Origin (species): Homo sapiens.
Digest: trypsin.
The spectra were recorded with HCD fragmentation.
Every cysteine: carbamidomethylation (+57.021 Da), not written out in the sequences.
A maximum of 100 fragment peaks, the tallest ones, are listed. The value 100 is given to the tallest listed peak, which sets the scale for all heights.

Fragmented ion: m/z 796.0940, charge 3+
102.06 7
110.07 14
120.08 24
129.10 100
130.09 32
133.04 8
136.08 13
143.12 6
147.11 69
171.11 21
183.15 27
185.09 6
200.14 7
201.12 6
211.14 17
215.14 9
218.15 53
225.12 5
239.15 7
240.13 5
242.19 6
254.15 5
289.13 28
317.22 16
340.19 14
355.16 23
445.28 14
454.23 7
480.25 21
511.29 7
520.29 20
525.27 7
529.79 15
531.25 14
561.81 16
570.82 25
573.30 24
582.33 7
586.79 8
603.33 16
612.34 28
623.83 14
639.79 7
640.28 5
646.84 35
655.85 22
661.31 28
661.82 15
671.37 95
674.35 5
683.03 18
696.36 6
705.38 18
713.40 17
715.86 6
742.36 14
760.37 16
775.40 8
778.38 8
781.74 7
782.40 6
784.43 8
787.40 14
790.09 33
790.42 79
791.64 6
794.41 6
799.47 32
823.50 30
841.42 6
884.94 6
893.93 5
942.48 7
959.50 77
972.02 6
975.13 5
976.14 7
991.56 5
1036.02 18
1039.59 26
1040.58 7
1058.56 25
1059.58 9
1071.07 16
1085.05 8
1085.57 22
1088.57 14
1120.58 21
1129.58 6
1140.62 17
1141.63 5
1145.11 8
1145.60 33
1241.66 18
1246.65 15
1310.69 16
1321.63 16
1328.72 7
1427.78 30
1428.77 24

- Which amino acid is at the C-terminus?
  It is lysine (K).

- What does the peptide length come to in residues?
  Residue count: 21.

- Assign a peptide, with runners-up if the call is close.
  PLETRLISETTSVCKPEQVAK - 99%

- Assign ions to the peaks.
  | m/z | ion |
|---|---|
| 129.10 | y1-H2O |
| 671.37 | y6 |
| 790.42 | precursor-NH3+++ |
| 959.50 | y8 |
| 147.11 | y1 |
| 218.15 | y2 |
| 1145.60 | y10 |
| 790.09 | precursor-H2O+++ |
| 799.47 | y7 |
| 130.09 | y1-NH3 |
| 823.50 | b7 |
| 1427.78 | b13 |
| 612.34 | b11-H2O++ |
| 289.13 | internal CK |
| 183.15 | a2 |
| 1039.59 | b9 |
| 1058.56 | y9 |
| 570.82 | b10++ |
| 573.30 | y10++ |
| 355.16 | internal PEQ |
| 655.85 | b12-H2O++ |
| 1120.58 | b20++ |
| 171.11 | internal VA |
| 480.25 | y8++ |
| 520.29 | b9++ |
| 705.38 | b13-H2O++ |
| 1241.66 | b11 |
| 683.03 | y18+++ |
| 1140.62 | b10 |
| 211.14 | b2 |
| 317.22 | y3 |
| 561.81 | b10-H2O++ |
| 1310.69 | b12-H2O |
| 529.79 | y9++ |
| 1246.65 | y11 |
| 1088.57 | y19++ |
| 340.19 | b3 |
| 445.28 | y4 |
| 623.83 | y11++ |
| 1145.11 | y20++ |
| 1085.05 | b19++ |
| 133.04 | immonium C(cam) |
| 200.14 | y2-H2O |
| 1328.72 | b12 |
| 511.29 | b9-H2O++ |
| 454.23 | internal PEQV |
| 102.06 | immonium E |
| 942.48 | y8-NH3 |
| 525.27 | internal PEQVA |
| 143.12 | internal VA-CO |
| 782.40 | y14++ |
| 794.41 | b14++ |
| 201.12 | y2-NH3 |
| 674.35 | y12++ |